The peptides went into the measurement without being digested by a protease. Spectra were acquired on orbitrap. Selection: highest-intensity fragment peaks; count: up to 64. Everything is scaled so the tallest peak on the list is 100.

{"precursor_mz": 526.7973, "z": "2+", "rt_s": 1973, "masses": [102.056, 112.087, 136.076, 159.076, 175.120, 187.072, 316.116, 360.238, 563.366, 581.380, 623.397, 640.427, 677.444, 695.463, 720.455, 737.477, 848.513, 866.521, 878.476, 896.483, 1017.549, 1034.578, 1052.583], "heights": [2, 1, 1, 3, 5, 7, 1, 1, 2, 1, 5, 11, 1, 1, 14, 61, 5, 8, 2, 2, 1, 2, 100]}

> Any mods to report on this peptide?
No, nothing to report.

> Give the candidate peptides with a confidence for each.
GEEPPIVRR
Conf.: secure

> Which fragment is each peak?
102.056 (imm(E)); 112.087 (imm(R-NH3)); 159.076 (a2); 175.120 (y1); 187.072 (b2); 316.116 (b3); 563.366 (int(PPIVR)); 623.397 (y5-NH3); 640.427 (y5); 720.455 (y6-NH3); 737.477 (y6); 848.513 (y7-H2O); 866.521 (y7); 878.476 (b8); 1052.583 (precursor)

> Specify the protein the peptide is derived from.
FERM domain-containing protein 4A (FRMD4A, Q9P2Q2), residues 432 to 440.

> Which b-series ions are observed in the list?
b2, b3 and b8.